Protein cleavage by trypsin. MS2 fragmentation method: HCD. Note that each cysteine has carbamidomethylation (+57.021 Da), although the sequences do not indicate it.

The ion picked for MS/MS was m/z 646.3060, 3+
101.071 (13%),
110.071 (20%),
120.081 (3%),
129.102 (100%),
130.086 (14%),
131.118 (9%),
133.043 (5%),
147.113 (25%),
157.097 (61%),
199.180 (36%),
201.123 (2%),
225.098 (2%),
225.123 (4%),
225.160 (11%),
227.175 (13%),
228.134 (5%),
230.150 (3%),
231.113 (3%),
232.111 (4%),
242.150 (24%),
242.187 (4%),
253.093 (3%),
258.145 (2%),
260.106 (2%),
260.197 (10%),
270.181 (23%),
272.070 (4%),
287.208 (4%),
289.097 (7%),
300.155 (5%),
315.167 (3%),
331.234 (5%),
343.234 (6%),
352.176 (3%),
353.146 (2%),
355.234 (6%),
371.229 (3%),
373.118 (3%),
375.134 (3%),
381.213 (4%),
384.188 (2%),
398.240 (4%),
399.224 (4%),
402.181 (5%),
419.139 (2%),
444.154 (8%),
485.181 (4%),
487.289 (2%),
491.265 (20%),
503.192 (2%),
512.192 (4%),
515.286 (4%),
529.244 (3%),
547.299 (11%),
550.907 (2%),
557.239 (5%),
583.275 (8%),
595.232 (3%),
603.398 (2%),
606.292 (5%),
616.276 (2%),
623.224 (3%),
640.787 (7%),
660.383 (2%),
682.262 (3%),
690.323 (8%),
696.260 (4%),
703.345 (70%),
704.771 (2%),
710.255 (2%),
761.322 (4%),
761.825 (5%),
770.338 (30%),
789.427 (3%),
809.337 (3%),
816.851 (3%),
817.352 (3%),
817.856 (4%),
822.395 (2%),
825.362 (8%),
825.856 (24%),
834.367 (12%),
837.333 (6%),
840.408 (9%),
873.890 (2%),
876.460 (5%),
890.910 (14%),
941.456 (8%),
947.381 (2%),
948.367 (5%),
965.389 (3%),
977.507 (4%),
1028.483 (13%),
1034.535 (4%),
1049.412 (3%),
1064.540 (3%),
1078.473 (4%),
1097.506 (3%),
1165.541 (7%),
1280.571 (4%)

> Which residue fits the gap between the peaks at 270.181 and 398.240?
Peak-to-peak difference 128.059; matches glutamine (Q), residue mass 128.059.

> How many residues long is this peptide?
Its length is 16 residues.

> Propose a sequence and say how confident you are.
[Carbamyl]-LLQCVDHSTHPDCALK [0.99]

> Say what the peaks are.
a1 129.102 | y6 703.345 | b1 157.097 | y13^2 770.338 | y1 147.113 | y14-17^2 825.856 | int(LQ) 242.150 | b2 270.181 | y4 491.265 | imm H 110.071 | y1-17 130.086 | y15^2 890.910 | y9 1028.483 | imm Q 101.071 | y14^2 834.367 | y2 260.197 | y7 840.408 | int(PDCA) 444.154 | y14-18^2 825.362 | y12^2 690.323 | y10^2 583.275 | y8 941.456 | int(QC) 289.097 | y11^2 640.787 | y10 1165.541 | imm C(cam) 133.043 | y13-17^2 761.825 | int(LQC) 402.181 | int(PDCAL) 557.239 | y5 606.292 | y3 331.234 | b3 398.240 | a2 242.187 | b3-17 381.213 | y11 1280.571 | int(CV-28) 232.111 | int(CVDH) 512.192 | int(PDC) 373.118 | y6^2 352.176 | int(DH) 253.093 | int(CVD) 375.134 | b9 1097.506 | y7-18 822.395 | int(HS) 225.098 | int(QCVD) 503.192 | int(CV) 260.106

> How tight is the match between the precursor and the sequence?
Referenced to the computed m/z of 646.3050, the error is +1.6 ppm.

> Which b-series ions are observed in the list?
b1, b2, b3 and b9.

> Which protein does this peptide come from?
ADP-ribosyl cyclase/cyclic ADP-ribose hydrolase 2 (BST1, Q10588), residues 268 to 283.